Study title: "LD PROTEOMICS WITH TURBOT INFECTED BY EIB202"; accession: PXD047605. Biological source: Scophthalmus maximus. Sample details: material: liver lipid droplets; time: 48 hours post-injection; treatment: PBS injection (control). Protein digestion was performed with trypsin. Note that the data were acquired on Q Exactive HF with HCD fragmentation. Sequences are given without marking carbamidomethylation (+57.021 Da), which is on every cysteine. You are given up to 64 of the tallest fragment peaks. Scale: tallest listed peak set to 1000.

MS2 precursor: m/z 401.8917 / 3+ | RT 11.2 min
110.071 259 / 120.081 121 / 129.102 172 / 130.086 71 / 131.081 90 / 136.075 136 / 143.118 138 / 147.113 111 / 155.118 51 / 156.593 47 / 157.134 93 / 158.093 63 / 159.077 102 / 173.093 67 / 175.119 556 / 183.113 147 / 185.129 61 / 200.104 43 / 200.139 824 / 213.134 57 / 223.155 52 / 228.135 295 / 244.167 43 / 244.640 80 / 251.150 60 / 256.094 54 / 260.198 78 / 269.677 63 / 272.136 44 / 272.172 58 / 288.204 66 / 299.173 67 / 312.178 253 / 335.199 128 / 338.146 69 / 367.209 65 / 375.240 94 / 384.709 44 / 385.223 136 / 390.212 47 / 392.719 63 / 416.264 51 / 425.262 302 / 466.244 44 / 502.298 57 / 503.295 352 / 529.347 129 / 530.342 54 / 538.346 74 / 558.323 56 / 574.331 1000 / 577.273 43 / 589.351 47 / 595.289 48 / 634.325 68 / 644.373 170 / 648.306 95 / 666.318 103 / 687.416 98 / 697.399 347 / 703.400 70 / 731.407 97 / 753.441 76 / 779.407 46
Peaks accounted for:
175.119 y1+ +R
312.178 y2+ +H
156.593 y2++
425.262 y3+ +L
213.134 y3++
538.346 y4+ +L
269.677 y4++
753.441 y7+ +GSA
502.298 y9++ +HI
335.199 y9+++
338.146 b3+ +AEH
595.289 b6+ +IGS
666.318 b7+ +A
779.407 b8+ +L
390.212 b8++
158.093 y1-NH3+
577.273 b6-H2O+
648.306 b7-H2O+
173.093 a2+
110.071 imm H
Likeliest peptide: AEHIGSALLHR - 99%
Mods: none | Formula: C52H86N18O15 | Theoretical neutral mass: 1202.6520 Da | Precursor error: +1.1 ppm | Intensity explained: 29% | Bonds covered: 8 of 10 | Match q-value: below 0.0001 | Measured neutral mass: 1202.653 Da | Residues the ladder does not order: A1-E2, G5-S6